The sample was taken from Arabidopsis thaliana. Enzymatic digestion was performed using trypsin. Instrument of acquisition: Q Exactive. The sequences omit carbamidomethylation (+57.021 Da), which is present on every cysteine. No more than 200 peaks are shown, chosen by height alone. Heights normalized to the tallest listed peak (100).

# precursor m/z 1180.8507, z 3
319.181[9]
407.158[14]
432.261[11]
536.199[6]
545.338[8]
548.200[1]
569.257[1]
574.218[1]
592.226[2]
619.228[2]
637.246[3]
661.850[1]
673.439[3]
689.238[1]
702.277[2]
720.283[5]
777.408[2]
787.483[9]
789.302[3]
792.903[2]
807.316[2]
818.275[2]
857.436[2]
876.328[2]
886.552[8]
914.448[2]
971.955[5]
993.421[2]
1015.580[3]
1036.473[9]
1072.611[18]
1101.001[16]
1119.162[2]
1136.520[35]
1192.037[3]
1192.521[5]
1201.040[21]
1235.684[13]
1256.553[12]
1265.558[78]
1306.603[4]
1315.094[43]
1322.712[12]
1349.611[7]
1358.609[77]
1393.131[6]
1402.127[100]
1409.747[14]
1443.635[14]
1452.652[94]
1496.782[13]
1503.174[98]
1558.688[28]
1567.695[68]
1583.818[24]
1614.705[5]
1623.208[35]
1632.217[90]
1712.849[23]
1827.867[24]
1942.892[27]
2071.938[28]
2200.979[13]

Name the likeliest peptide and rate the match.
NYEETTSSVEEAEEDDESSSSYGEVNKIIGSR
ID confidence: confident
Next best: none found

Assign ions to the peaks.
- 407.158: b(3)
- 432.261: y(4)
- 536.199: b(4)
- 545.338: y(5)
- 619.228: b(5)-H2O
- 637.246: b(5)
- 661.850: y(12)²⁺
- 673.439: y(6)
- 720.283: b(6)-H2O
- 787.483: y(7)
- 807.316: b(7)-H2O
- 886.552: y(8)
- 914.448: y(17)²⁺
- 971.955: y(18)²⁺
- 993.421: b(9)-H2O
- 1015.580: y(9)
- 1036.473: y(19)²⁺
- 1072.611: y(10)
- 1101.001: y(20)²⁺
- 1136.520: y(21)²⁺
- 1192.037: y(22)-H2O²⁺
- 1192.521: y(22)-NH3²⁺
- 1201.040: y(22)²⁺
- 1235.684: y(11)
- 1256.553: y(23)-H2O²⁺
- 1265.558: y(23)²⁺
- 1306.603: y(24)-NH3²⁺
- 1315.094: y(24)²⁺
- 1322.712: y(12)
- 1349.611: y(25)-H2O²⁺
- 1358.609: y(25)²⁺
- 1393.131: y(26)-H2O²⁺
- 1402.127: y(26)²⁺
- 1409.747: y(13)
- 1443.635: y(27)-H2O²⁺
- 1452.652: y(27)²⁺
- 1496.782: y(14)
- 1503.174: y(28)²⁺
- 1558.688: y(29)-H2O²⁺
- 1567.695: y(29)²⁺
- 1583.818: y(15)
- 1623.208: y(30)-H2O²⁺
- 1632.217: y(30)²⁺
- 1712.849: y(16)
- 1827.867: y(17)
- 1942.892: y(18)
- 2071.938: y(19)
- 2200.979: y(20)

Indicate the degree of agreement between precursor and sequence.
Theoretical m/z = 1180.8467, thus error = +3.4 ppm.

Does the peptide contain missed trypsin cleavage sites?
missed=1; after K27.

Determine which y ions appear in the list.
y4, y5, y6, y7, y8, y9, y10, y11, y12, y13, y14, y15, y16, y17, y18, y19, y20, y21, y22, y23, y24, y25, y26, y27, y28, y29 and y30.

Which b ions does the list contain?
b3, b4 and b5.